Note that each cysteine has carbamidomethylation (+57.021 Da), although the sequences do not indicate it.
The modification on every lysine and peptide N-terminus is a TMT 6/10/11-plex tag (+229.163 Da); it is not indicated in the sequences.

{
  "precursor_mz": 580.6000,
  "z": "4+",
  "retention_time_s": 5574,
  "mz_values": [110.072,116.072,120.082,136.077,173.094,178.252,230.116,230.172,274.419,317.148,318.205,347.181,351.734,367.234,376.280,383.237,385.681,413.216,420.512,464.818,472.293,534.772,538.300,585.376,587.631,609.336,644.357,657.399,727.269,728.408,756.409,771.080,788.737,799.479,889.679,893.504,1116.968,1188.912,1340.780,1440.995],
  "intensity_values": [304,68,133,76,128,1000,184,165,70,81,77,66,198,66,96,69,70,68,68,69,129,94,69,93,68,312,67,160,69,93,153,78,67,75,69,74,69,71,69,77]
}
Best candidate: KDLLAEANLGNHLLSPR (90%)
Theoretical neutral mass: 2318.3476 Da
Backbone bonds with an ion: 7 of 16
Protein: Peptidase U32 (Dhaf_0229, B8G0M8)
Location: 216-232
Residues whose order the peaks leave open: K1-D2, A5-N8, G10-N11, L14-R17
Annotated peaks: 110.072 -> Imm-H, 230.172 -> whole tag, 351.734 -> b2++, 464.818 -> b4++, 472.293 -> y4, 585.376 -> y5, 657.399 -> b8++, 799.479 -> b11++, 893.504 -> y8

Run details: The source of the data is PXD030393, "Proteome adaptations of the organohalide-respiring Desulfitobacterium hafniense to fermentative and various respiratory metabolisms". Biological source: Desulfitobacterium hafniense DCB-2. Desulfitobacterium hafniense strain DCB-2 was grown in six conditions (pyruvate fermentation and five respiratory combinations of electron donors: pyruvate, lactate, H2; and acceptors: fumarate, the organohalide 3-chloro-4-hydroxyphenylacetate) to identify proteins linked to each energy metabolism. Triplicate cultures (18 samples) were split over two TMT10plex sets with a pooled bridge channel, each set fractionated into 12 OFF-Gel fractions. Recorded for this sample: strain: DCB-2; material: cells; extract: OFF-Gel peptide fraction; fraction: 09. The protease here was trypsin. Recorded with HCD fragmentation (instrument: Orbitrap Fusion Lumos).